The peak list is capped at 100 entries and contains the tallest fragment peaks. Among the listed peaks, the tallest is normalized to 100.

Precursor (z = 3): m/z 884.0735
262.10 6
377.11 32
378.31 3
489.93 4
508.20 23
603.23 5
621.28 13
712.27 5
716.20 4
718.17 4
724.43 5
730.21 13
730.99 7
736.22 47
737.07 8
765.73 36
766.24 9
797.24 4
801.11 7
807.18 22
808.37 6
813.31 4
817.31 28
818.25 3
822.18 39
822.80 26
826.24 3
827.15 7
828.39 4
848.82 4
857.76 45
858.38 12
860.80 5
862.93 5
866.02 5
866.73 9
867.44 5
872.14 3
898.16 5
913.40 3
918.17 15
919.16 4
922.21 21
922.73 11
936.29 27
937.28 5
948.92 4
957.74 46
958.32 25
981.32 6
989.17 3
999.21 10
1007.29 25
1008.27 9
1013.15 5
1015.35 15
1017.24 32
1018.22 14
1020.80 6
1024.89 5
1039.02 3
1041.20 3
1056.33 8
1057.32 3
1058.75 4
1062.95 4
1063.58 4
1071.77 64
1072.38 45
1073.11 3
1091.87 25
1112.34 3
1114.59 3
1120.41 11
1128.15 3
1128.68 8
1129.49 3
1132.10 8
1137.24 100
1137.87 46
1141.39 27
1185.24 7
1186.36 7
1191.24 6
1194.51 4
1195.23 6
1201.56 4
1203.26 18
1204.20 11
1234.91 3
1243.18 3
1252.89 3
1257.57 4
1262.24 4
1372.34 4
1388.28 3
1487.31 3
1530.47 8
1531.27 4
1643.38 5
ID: TDESGLSDLVDAGQAALAEADLMDDK - very high, 99%
Modified residues: none; Chemical formula: C108H176N28O47S; Theoretical neutral mass: 2649.1963 Da; Error: +0.9 ppm; Backbone bonds with an ion: 13 of 25; Protein: Peptide chain release factor subunit 1 (prf1, Q9HNF0); Protein's organism: Halobacterium salinarum; Termini: one end was not made by the enzyme; Stretches of unproven order: T1-L9, D11-A12, G13-A15, D25-K26
Labelled peaks: 1137.24: b23²⁺; 1071.77: b22²⁺; 736.22: y6; 957.74: b20²⁺; 857.76: b18²⁺; 822.18: b17²⁺; 765.73: b16²⁺; 377.11: y3; 1017.24: b10; 817.31: y16²⁺; 936.29: y8; 1007.29: y9; 508.20: y4; 807.18: y7; 922.21: b19²⁺; 1203.26: b12; 1015.35: b21²⁺ or y20-H2O²⁺; 918.17: b9 or y8-H2O; 1018.22: b10 M+1; 621.28: y5; 730.21: b15²⁺; 1204.20: b12 M+1; 1120.41: y10; 999.21: b10-H2O; 866.73: y17²⁺; 1008.27: y9 M+1; 1128.68: b23-H2O²⁺; 1530.47: b16; 737.07: y6 M+1; 808.37: y7 M+1; 262.10: y2; 937.28: y8 M+1; 724.43: y14²⁺; 718.17: y6-H2O; 1531.27: b16 M+1; 378.31: y3 M+1

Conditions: Species listed for the study: Halobacterium salinarum and Homo sapiens. Sample details: strain: NRC-1; material: gas vesicle-depleted cell lysate; medium: complex Halobacterium medium with trace metals (CM+). The peptides result from digestion with trypsin. Peptides were fragmented with CID and the spectra were recorded on LTQ Orbitrap. Fragment tolerance: 0.5 m/z.